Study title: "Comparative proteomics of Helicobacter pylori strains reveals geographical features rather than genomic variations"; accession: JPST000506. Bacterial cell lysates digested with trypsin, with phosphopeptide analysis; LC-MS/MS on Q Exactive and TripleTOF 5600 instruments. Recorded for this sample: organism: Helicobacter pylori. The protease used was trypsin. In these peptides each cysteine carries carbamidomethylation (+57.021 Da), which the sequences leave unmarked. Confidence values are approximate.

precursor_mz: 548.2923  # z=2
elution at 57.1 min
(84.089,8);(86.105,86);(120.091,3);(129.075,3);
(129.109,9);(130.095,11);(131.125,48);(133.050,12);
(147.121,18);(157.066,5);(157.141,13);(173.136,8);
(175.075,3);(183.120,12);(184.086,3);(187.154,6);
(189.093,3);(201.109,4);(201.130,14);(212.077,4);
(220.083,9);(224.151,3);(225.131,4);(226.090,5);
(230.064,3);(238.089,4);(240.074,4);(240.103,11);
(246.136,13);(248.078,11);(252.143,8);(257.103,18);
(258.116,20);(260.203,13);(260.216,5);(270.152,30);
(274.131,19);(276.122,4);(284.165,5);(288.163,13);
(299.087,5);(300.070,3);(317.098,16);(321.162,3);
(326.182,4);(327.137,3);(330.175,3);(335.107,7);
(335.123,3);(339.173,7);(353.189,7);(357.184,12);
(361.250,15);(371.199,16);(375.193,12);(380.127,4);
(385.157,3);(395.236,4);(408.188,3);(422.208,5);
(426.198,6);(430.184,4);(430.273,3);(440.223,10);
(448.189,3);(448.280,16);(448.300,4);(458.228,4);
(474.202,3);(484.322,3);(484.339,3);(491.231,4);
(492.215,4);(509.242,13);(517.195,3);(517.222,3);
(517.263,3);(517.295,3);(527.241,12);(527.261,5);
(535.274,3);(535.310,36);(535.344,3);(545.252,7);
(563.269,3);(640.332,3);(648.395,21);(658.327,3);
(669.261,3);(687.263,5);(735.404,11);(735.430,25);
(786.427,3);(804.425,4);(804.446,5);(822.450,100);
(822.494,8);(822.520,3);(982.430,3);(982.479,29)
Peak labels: 361.250 (y(3)+); 448.280 (y(4)+); 535.310 (y(5)+); 648.395 (y(6)+); 735.430 (y(7)+); 822.450 (y(8)+); 982.479 (y(9)+); 448.189 (b(4)+); 430.273 (y(4)-H2O+); 517.295 (y(5)-H2O+); 804.446 (y(8)-H2O+); 276.122 (int. SST)
Top candidate: LCSSLSSTIK, 0.99
Modifications: only the fixed ones | Monoisotopic mass: 1094.5642 Da | Precursor error: +5.4 ppm | Share of listed intensity explained: 26% | Backbone bonds with an ion: 7 of 9 | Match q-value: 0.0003 | Protein: Beta sliding clamp (dnaN, O25242) | Location: 270-279